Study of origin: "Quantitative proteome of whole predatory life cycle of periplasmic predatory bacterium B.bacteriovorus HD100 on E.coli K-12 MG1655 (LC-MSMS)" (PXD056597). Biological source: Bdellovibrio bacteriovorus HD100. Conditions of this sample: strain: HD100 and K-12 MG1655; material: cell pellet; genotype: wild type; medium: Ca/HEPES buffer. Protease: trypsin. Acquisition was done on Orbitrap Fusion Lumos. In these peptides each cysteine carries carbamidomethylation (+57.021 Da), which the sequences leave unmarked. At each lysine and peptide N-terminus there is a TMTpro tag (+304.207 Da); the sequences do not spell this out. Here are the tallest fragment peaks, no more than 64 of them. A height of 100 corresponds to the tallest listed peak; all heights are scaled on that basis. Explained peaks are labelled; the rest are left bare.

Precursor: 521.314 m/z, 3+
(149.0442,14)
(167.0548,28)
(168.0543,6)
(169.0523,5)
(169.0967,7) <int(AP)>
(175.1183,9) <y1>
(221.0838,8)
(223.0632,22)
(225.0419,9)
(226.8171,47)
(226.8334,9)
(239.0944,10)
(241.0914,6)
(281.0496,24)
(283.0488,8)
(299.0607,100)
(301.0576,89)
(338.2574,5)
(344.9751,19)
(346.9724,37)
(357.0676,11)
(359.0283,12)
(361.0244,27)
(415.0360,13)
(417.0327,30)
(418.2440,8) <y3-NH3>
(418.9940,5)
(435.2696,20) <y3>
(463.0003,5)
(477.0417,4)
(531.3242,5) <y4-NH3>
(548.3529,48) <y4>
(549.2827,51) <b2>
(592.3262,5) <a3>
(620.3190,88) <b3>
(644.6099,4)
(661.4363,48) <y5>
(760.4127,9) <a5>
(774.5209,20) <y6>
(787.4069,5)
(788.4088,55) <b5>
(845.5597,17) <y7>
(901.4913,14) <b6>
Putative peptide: EDAPALLLFLR
Chance of being right: 0.99
Alternatives: none
Mods: only the fixed ones; Elemental formula: C67[13C]7H121N15[15N]2O19; Calculated monoisotopic mass: 1560.9200 Da; Share of listed intensity explained: 42%; Bond coverage: 8 of 10; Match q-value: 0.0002; Organism: Bdellovibrio bacteriovorus; Stretches of unproven order: E1-D2, F9-L10